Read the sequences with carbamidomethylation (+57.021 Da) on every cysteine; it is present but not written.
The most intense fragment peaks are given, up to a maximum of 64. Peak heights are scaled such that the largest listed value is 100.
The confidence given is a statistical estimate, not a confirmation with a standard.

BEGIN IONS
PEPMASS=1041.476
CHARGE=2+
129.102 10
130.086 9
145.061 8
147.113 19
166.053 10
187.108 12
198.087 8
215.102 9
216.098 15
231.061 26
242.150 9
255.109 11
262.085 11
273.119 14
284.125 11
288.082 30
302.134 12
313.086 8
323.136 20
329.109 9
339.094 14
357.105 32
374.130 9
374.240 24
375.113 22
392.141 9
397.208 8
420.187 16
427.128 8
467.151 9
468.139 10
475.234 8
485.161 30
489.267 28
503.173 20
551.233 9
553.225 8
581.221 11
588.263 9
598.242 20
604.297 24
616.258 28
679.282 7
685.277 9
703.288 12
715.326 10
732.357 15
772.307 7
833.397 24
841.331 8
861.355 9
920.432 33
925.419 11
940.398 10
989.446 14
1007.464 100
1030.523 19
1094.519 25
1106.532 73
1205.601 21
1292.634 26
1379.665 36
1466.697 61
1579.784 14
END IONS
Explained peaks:
m/z 129.10: y1-H2O
m/z 130.09: y1-NH3
m/z 145.06: int(GS)
m/z 147.11: y1
m/z 187.11: int(SV)
m/z 198.09: int(SQ-H2O)
m/z 216.10: int(SQ)
m/z 231.06: b2
m/z 242.15: int(QL)
m/z 255.11: int(GSQ-H2O)
m/z 273.12: int(GSQ)
m/z 288.08: b3
m/z 357.11: b4-H2O
m/z 374.24: y3
m/z 375.11: b4
m/z 485.16: b5-H2O
m/z 489.27: y4
m/z 503.17: b5
m/z 588.26: a6
m/z 598.24: b6-H2O
m/z 604.30: y5
m/z 616.26: b6
m/z 685.28: b7-H2O
m/z 703.29: b7
m/z 715.33: y6-NH3
m/z 732.36: y6
m/z 772.31: b8-H2O
m/z 833.40: y7
m/z 920.43: y8
m/z 989.45: y9-H2O
m/z 1007.46: y9
m/z 1106.53: y10
m/z 1205.60: y11
m/z 1292.63: y12
m/z 1379.67: y13
m/z 1466.70: y14
m/z 1579.78: y15
Putative IDs:
  DDGSQLSSSVVSSTQDDNIK 0.99
PTMs: none; Calculated monoisotopic mass: 2080.9397 Da; Explained intensity: 74%; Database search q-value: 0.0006; Protein match: Ankyrin repeat domain-containing protein 12 isoform X1 (LOC118269165, A0A9R0D4J6); Taxon: Spodoptera frugiperda; Observed mass: 2080.937 Da; Residues the ladder does not order: N18-I19

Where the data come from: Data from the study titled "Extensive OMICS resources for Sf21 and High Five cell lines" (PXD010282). Species in the dataset: Spodoptera frugiperda and Trichoplusia ni. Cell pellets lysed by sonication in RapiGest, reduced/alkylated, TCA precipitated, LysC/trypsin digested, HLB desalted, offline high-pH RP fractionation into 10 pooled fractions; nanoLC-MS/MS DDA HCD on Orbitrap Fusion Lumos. Sample conditions: strain: Sf21; material: cells; extract: tryptic peptides, high pH reversed-phase prefractionated; method: MaxQuant Andromeda peak list, HCD FTMS. Cleaved with trypsin. Processing: isotope clusters collapsed and converted to charge 1; other peaks left as measured.